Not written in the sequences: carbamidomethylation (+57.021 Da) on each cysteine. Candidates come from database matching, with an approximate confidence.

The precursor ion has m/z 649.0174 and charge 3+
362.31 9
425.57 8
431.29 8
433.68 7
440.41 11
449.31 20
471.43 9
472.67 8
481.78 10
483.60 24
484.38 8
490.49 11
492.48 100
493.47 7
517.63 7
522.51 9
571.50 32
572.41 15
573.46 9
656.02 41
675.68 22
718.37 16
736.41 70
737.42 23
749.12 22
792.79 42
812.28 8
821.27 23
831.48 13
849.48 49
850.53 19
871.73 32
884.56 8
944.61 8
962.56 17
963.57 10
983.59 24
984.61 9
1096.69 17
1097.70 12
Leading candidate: RVSQTPTNVLITGESGTGK
Certainty: 0.99
Chemical formula: C81H141N25O30
Calculated monoisotopic mass: 1944.0276 Da
Explained intensity: 82%
Order not shown by the fragments: R1-Q4, T5-N8, G13-E14, G18-K19
Ion assignments:
362.31 9 y4
425.57 8 y9++
431.29 8 y5-H2O
433.68 7 unassigned
440.41 11 unassigned
449.31 20 y5
471.43 9 b4
472.67 8 unassigned
481.78 10 y10++
483.60 24 unassigned
484.38 8 unassigned
490.49 11 unassigned
492.48 100 b9++
493.47 7 unassigned
517.63 7 unassigned
522.51 9 y11-H2O++
571.50 32 unassigned
572.41 15 unassigned
573.46 9 unassigned
656.02 41 b12++
675.68 22 b13-H2O++
718.37 16 y8-H2O
736.41 70 y8
737.42 23 y8 M+1
749.12 22 b14++
792.79 42 b15++
812.28 8 unassigned
821.27 23 b16++
831.48 13 y9-H2O
849.48 49 y9
850.53 19 y9 M+1
871.73 32 b17++
884.56 8 b8
944.61 8 y10-H2O
962.56 17 y10
963.57 10 y10 M+1
983.59 24 b9
984.61 9 b9 M+1
1096.69 17 b10
1097.70 12 b10 M+1

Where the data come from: Sample conditions: organism: Bdellovibrio bacteriovorus; material: cells; extract: sucrose gradient top fraction (soluble cytosolic proteins); method: LTQ Orbitrap Velos, CID, 120 min stepped gradient. Proteins were cut into peptides with trypsin. The peptide ions were fragmented by CID. Fragment tolerance: 0.5 m/z.